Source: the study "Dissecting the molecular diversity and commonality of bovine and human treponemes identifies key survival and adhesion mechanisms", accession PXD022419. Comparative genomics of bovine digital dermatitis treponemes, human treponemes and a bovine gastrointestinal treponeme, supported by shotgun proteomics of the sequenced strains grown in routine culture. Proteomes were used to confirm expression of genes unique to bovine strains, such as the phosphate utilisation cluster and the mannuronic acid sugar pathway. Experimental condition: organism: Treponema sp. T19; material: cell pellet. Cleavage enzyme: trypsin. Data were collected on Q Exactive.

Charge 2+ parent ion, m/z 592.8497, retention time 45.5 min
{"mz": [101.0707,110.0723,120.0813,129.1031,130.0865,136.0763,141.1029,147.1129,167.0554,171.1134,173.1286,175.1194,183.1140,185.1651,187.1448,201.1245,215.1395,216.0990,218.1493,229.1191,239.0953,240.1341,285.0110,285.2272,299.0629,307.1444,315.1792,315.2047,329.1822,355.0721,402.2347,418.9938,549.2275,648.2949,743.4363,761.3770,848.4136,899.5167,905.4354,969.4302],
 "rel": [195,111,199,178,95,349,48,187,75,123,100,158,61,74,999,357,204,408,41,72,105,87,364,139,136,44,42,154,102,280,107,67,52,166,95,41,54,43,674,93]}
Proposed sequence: TNLIIVESPAK (secure)
Molecular formula: C53H93N13O17; Precursor mass error: +3.0 ppm; Share of listed intensity explained: 25%; Backbone bonds with an ion: 7 of 10; Protein: DNA topoisomerase 1 (topA, A0AA87NPK7); Measured neutral mass: 1183.685 Da
Fragment matches:
- 147.11: y1
- 218.15: y2
- 315.20: y3
- 402.23: y4
- 743.44: y7
- 216.10: b2
- 329.18: b3
- 129.10: y1-H2O
- 130.09: y1-NH3
- 201.12: y2-NH3